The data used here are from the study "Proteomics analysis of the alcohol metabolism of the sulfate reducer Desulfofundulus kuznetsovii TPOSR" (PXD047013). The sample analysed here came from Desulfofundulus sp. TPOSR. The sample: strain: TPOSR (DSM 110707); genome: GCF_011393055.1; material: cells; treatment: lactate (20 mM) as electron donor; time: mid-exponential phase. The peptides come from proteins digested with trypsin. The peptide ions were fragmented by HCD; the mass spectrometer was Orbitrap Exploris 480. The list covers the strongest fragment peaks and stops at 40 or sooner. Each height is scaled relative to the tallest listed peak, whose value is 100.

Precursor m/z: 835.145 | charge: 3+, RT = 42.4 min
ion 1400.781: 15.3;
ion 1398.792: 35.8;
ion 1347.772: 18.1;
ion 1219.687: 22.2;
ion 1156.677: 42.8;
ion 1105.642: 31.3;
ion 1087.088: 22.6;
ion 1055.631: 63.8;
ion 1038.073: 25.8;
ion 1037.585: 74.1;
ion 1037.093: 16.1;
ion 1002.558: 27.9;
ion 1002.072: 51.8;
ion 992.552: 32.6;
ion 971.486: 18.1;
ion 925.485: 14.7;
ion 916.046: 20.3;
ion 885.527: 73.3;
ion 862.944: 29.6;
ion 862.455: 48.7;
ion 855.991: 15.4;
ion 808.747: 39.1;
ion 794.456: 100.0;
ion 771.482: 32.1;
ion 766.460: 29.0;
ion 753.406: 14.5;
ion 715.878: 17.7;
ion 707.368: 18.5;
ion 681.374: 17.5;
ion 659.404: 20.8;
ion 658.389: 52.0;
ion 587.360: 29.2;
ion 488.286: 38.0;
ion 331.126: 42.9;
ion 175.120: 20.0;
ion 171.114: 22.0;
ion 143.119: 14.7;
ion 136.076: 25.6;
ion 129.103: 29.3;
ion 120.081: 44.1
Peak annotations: [(175.120, "y1 +R"), (488.286, "y4 +ELA"), (587.360, "y5 +V"), (658.389, "y6 +A"), (771.482, "y7 +L"), (885.527, "y8 +N"), (1055.631, "y10 +GL"), (1156.677, "y11 +T"), (1398.792, "y14 +GGQ"), (681.374, "b6"), (794.456, "b7 +L"), (992.552, "b9 +PT"), (1105.642, "b10 +L"), (1219.687, "b12 +GG"), (753.406, "b15++ +QTG"), (766.460, "a7"), (143.119, "GL-CO internal"), (171.114, "GL internal")]
Call: ERPQGLLPTLGGQTGLNLAVELAR
Confidence: 99%
Other contenders: -
PTMs: none
Molecular formula: C109H187N33O34
Cleavages seen: 14 of 23
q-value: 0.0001
Measured neutral mass: 2502.413 Da
Order not shown by the fragments: E1-L6, P8-T9, E21-A23